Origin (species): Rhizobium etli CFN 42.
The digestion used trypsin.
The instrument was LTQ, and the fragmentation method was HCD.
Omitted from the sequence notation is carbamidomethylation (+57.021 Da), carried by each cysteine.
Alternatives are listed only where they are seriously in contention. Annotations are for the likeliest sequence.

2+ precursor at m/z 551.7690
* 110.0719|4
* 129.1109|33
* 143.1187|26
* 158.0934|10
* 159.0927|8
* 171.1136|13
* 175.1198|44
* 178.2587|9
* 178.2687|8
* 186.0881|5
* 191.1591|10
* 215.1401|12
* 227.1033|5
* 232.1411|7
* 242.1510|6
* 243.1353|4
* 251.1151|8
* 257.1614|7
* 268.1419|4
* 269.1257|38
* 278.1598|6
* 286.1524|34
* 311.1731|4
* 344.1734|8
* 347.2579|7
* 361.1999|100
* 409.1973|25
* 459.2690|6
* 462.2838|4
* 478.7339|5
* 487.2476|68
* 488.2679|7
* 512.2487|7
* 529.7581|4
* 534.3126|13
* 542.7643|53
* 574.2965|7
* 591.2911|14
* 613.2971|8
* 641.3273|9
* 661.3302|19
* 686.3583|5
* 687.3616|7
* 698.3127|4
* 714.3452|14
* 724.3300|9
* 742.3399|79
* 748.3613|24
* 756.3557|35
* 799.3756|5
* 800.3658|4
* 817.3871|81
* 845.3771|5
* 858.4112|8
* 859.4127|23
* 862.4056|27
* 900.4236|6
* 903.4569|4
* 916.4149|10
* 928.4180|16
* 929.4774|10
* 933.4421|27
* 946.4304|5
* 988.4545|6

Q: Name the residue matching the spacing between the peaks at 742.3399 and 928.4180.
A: The gap is 186.0781, which matches tryptophan (W), residue mass 186.0793.

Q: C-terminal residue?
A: R = arginine.

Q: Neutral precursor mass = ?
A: That works out to 1101.523 Da: (m/z − 1.00728) × 2.

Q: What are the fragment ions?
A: 175.1198 [y1 +R] | 361.1999 [y2 +W] | 591.2911 [y4 +TE] | 817.3871 [y6 +PE] | 409.1973 [y6^2] | 487.2476 [y7^2 +R] | 286.1524 [b2 +ER] | 512.2487 [b4 +PE] | 613.2971 [b5 +T] | 742.3399 [b6 +E] | 928.4180 [b7 +W] | 158.0934 [y1-NH3] | 344.1734 [y2-NH3] | 799.3756 [y6-H2O] | 800.3658 [y6-NH3] | 478.7339 [y7-NH3^2] | 268.1419 [b2-H2O] | 269.1257 [b2-NH3] | 724.3300 [b6-H2O] | 714.3452 [a6] | 900.4236 [a7] | 542.7643 [precursor-H2O^2] | 227.1033 [PE internal] | 159.0927 [imm. W]

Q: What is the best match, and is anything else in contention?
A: ERPETEWR
Assignment confidence: near certain, 99%
Close rivals: none close
Probably co-isolated: GLANSSDQVGR (2+, m/z 552.28): 171.1136 [b2] | 232.1411 [y2] | 242.1510 [b3] | 459.2690 [y4] | 574.2965 [y5] | 661.3302 [y6] | 748.3613 [y7] | 862.4056 [y8] | 933.4421 [y9]